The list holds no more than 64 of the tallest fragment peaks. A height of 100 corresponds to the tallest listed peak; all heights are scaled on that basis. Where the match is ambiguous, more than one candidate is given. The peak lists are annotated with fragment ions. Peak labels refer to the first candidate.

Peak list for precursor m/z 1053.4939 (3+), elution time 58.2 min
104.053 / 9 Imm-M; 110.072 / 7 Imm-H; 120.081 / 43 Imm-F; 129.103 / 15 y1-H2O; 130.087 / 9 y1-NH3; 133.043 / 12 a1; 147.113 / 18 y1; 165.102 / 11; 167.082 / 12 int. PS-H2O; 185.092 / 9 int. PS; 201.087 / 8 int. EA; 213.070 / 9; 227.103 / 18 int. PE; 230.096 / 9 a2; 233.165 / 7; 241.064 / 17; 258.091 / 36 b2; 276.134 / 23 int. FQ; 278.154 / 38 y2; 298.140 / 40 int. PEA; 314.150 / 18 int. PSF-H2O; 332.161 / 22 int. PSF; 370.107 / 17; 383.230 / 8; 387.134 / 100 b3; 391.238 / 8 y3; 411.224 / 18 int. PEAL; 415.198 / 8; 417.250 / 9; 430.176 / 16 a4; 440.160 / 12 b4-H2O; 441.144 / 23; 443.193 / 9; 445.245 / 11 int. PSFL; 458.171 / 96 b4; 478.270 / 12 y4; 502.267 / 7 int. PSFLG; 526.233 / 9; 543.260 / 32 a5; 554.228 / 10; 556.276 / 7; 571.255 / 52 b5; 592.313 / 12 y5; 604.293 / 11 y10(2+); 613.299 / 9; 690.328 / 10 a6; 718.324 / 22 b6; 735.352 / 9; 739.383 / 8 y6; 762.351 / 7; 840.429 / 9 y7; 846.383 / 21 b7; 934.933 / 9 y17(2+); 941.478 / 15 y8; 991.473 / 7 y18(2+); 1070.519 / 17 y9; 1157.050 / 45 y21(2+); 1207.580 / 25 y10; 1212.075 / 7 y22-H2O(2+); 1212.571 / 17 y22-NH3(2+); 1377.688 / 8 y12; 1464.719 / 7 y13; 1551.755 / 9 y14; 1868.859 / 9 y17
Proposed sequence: C(+57.02)PEALFQPSFLGMESSGIHETTFNSIMK (near certain)
PTMs: carbamidomethylation on C1
Chemical formula: C139H212N34O44S3
Theoretical neutral mass: 3157.4559 Da
Error: +1.3 ppm
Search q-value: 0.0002
Order not fixed by the main ion series: C1-P2, P8-F10, G12-E14, G17-I18

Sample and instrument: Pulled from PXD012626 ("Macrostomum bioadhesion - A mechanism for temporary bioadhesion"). This one is from Macrostomum lignano. Conditions of this sample: strain: DV1; material: tail tissue; extract: deglycosylated. The digest was prepared with trypsin. Note that the data were acquired on Q Exactive with HCD fragmentation.